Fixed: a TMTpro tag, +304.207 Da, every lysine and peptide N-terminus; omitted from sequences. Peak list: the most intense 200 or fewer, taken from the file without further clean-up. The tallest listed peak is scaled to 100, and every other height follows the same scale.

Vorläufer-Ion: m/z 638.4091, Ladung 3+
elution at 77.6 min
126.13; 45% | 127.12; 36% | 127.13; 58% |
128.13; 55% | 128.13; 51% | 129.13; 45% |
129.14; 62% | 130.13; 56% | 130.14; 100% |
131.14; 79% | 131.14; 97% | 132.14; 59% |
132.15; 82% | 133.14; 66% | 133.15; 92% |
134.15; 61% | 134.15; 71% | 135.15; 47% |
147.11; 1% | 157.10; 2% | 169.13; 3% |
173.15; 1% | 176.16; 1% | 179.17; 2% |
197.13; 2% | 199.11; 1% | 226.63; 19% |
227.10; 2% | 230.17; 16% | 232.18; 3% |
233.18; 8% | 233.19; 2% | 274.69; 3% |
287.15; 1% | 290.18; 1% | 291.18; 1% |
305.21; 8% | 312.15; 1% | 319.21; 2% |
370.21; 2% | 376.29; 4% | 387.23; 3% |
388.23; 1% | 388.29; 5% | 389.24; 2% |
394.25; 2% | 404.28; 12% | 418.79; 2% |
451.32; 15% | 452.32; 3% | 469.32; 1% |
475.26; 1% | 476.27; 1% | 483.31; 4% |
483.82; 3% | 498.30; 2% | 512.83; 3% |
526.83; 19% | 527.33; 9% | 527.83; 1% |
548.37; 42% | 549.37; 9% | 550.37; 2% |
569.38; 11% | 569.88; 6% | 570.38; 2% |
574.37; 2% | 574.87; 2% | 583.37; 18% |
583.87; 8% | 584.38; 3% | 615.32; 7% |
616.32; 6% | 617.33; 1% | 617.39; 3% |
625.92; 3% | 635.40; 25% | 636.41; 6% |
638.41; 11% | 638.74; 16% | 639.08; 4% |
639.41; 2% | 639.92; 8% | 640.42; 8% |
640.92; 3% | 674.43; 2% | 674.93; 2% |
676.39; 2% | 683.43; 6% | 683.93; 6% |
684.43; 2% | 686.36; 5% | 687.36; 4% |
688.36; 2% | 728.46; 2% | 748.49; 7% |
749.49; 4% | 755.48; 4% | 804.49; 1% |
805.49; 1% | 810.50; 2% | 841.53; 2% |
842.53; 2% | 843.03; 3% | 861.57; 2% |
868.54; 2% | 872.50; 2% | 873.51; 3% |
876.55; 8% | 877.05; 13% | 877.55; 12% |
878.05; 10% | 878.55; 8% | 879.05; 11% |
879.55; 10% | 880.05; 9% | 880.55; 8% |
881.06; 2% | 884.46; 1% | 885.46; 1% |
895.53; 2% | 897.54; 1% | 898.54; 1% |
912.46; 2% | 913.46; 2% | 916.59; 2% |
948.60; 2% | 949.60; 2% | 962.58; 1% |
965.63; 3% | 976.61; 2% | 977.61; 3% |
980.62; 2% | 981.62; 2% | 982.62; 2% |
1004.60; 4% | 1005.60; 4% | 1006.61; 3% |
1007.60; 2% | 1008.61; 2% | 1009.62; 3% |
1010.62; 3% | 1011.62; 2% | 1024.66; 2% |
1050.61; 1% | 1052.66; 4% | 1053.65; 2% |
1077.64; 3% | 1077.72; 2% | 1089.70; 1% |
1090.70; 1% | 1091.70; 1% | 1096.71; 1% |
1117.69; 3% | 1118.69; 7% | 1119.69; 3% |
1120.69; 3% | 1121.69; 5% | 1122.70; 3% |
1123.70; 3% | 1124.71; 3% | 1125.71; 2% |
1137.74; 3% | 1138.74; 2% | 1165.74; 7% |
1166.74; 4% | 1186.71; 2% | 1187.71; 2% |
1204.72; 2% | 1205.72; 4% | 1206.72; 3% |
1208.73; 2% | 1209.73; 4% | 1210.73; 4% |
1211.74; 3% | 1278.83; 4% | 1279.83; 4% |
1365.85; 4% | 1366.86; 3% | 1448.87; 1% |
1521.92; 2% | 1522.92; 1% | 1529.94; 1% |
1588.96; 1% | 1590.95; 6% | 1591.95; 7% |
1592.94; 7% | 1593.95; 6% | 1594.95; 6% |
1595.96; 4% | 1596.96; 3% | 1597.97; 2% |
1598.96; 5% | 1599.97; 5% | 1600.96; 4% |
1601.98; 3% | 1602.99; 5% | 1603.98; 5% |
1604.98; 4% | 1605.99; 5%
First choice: VKESLISPK (prob. 99%)
Modified residues: only the fixed ones | Formula: C69[13C]21H156N14[15N]6O23 | Precursor mass error: -6.5 ppm | Explained intensity: 76% | Backbone bonds with an ion: 8 of 8 | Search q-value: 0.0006 | Source protein: Cardiomyopathy-associated protein 5 (Cmya5, Q70KF4) | Protein's organism: Mus musculus | Measured neutral mass: 1912.205 Da | Order not fixed by the main ion series: none
Interpreted peaks: {"126.13": "reporter ion", "127.12": "reporter ion", "127.13": "reporter ion", "128.13": "reporter ion", "128.13": "reporter ion", "129.13": "reporter ion", "129.14": "reporter ion", "130.13": "reporter ion", "130.14": "reporter ion", "131.14": "reporter ion", "131.14": "reporter ion", "132.14": "reporter ion", "132.15": "reporter ion", "133.14": "reporter ion", "133.15": "reporter ion", "134.15": "reporter ion", "134.15": "reporter ion", "135.15": "reporter ion", "274.69": "y2++", "305.21": "cleaved tag", "376.29": "a1+", "404.28": "b1+", "418.79": "b2++", "451.32": "y1+", "452.32": "y1+ M+1", "483.31": "b3++", "483.82": "b3++ M+1", "526.83": "b4++", "527.33": "b4++ M+1", "527.83": "b4++ M+2", "548.37": "y2+", "549.37": "y2+ M+1", "550.37": "y2+ M+2", "574.37": "b5-H2O++", "574.87": "b5-H2O++ M+1", "583.37": "b5++", "583.87": "b5++ M+1", "584.38": "b5++ M+2", "617.39": "y3-H2O+", "635.40": "y3+", "636.41": "y3+ M+1", "638.41": "precursor+++", "638.74": "precursor+++ M+1", "639.08": "precursor+++ M+2", "639.41": "precursor+++ M+3", "674.43": "b7-H2O++", "674.93": "b7-H2O++ M+1", "683.43": "b7++", "683.93": "b7++ M+1", "684.43": "b7++ M+2", "748.49": "y4+", "749.49": "y4+ M+1", "755.48": "y8++", "861.57": "y5+", "948.60": "y6+", "949.60": "y6+ M+1", "965.63": "b3+", "1024.66": "a4+", "1052.66": "b4+", "1077.64": "y7+", "1137.74": "a5+", "1138.74": "a5+ M+1", "1165.74": "b5+", "1166.74": "b5+ M+1", "1278.83": "b6+", "1279.83": "b6+ M+1", "1365.85": "b7+", "1366.86": "b7+ M+1"}

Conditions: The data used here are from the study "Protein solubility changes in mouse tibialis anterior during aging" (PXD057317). Derived from Mus musculus. The study examines age-related changes in protein solubility (the insoluble proteome) in mouse tibialis anterior muscle. Soluble and insoluble tissue fractions from mice of different ages were labelled with 18-plex TMT, pooled, and fractionated before LC-MS/MS. Tissue fractions run on short SDS gels, in-gel trypsin digestion, 18-plex TMT labelling, pooled, basic pH reverse-phase HPLC fractionation, nano C18 LC-MS/MS (90 min) on Orbitrap Exploris 480, data-dependent HCD. Sample details: material: tibialis anterior muscle; fraction: 30. The peptides result from digestion with trypsin. Instrument and fragmentation method: Orbitrap Exploris 480, HCD.